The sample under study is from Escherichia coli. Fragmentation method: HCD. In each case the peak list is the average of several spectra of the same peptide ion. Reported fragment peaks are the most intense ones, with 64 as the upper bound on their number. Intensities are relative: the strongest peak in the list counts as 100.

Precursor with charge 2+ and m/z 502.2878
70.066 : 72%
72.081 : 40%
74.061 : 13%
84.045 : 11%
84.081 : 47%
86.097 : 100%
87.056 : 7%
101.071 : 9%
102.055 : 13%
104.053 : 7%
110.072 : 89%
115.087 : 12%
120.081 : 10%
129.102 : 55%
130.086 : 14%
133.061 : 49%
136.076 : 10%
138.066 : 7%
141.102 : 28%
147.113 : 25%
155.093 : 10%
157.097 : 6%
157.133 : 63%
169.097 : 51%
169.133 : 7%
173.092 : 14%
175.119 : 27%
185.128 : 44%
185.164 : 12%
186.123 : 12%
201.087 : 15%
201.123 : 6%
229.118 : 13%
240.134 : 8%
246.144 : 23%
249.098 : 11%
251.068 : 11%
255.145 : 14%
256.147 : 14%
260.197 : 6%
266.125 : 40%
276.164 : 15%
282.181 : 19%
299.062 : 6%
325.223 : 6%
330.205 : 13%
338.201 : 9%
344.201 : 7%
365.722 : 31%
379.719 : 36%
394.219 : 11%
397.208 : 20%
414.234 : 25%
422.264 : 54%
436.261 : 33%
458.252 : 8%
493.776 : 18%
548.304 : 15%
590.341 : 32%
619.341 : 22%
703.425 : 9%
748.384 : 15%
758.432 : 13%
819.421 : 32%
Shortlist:
#1 HQKPVPALN, 99%
Modified residues: none
Formula: C45H74N14O12
Calculated mass: 1002.5611 Da
Share of listed intensity explained: 62%
Bonds covered: 6 of 8
Source protein: Large ribosomal subunit protein uL24 (rplX, P60624)
Protein positions: 45-53
Annotation: 86.10 is imm(L/I), 110.07 is imm(H), 70.07 is imm(P), 157.13 is int(AL-CO), 169.10 is int(PA), 133.06 is y1+, 84.08 is imm(K-NH3), 185.13 is int(AL), 72.08 is imm(V), 266.13 is b2+, 379.72 is b7++, 436.26 is b8++, 590.34 is b5+, 141.10 is int(PA-CO), 414.23 is y4+, 246.14 is y2+, 397.21 is y4-NH3+, 282.18 is int(PAL), 493.78 is prec-NH3++, 758.43 is b7+, 229.12 is y2-NH3+, 84.05 is imm(Q-NH3), 249.10 is b2-NH3+, 394.22 is b3+, 101.07 is imm(Q), 87.06 is imm(N), 344.20 is b6++, 325.22 is int(KPV)